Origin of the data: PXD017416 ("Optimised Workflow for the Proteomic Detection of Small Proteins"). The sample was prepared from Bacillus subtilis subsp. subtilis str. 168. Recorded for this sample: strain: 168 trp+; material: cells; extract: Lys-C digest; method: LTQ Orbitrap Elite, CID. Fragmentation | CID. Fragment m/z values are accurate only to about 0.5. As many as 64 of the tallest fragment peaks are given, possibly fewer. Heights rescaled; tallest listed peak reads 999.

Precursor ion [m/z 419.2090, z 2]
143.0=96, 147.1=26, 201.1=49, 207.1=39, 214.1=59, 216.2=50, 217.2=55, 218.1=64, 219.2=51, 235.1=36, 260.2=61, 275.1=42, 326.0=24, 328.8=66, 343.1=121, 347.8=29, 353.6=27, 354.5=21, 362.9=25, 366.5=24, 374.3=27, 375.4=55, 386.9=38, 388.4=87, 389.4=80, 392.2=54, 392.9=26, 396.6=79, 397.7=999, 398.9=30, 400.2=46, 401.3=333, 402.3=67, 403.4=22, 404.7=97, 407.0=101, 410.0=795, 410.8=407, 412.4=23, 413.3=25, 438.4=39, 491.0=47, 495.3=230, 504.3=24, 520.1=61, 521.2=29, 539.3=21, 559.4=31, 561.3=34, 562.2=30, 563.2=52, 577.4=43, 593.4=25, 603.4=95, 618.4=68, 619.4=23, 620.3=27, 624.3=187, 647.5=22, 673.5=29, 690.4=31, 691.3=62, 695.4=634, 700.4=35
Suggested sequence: (carb)-VAEGYGAK, probability 90%
Mods: carbamylation on the N-terminus; Chemical formula: C36H56N10O13; Calculated monoisotopic mass: 836.4028 Da; Precursor mass error: +0.7 ppm; Bonds covered: 7 of 7; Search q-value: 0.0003
Peak annotations:
y1 147.1
y2 218.1
y3 275.1
y5 495.3
y6 624.3
y7 695.4
b1 143.0
b2 214.1
b3 343.1
b4 400.2
b5 563.2
b6 620.3
b7 691.3
y2-NH3 201.1
parent-H2O 2+ 410.0